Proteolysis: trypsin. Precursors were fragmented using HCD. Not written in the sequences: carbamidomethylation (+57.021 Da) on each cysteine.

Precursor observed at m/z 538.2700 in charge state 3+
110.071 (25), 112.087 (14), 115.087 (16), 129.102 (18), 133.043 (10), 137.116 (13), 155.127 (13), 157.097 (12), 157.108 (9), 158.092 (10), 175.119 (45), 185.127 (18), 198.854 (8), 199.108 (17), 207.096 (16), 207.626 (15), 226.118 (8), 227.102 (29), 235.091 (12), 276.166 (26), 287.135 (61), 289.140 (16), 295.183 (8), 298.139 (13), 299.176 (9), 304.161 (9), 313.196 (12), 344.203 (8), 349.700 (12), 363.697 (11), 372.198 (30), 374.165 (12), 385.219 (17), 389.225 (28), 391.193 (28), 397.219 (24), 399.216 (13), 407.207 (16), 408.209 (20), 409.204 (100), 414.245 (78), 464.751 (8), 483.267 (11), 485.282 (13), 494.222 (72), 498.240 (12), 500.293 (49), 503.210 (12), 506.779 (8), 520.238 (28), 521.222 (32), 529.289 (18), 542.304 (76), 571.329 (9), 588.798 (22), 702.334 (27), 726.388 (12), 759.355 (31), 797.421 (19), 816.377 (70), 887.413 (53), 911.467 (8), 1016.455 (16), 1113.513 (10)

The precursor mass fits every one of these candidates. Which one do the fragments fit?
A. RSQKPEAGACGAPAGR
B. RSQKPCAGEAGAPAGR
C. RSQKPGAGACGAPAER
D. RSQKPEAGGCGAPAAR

RSQKPEAGGCGAPAAR, listed as D. Series b and y, matched ions: 13 for A, 6 for B, 7 for C and 19 for D.

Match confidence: firm, 99%
Annotation:
| m/z | ion |
|---|---|
| 175.119 | y1+ |
| 414.245 | y4+ |
| 207.626 | y4++ |
| 485.282 | y5+ |
| 542.304 | y6+ |
| 702.334 | y7+ |
| 759.355 | y8+ |
| 816.377 | y9+ |
| 887.413 | y10+ |
| 1016.455 | y11+ |
| 1113.513 | y12+ |
| 372.198 | b3+ |
| 500.293 | b4+ |
| 299.176 | b5++ |
| 726.388 | b6+ |
| 363.697 | b6++ |
| 797.421 | b7+ |
| 399.216 | b7++ |
| 911.467 | b9+ |
| 157.108 | y1-H2O+ |
| 158.092 | y1-NH3+ |
| 397.219 | y4-NH3+ |
| 483.267 | b4-NH3+ |
| 344.203 | a3+ |
| 199.108 | internal PE-CO |
| 226.118 | internal GAP |
| 227.102 | internal PE |
| 298.139 | internal PEA |
| 112.087 | imm. R-NH3 |
| 133.043 | imm. C(cam) |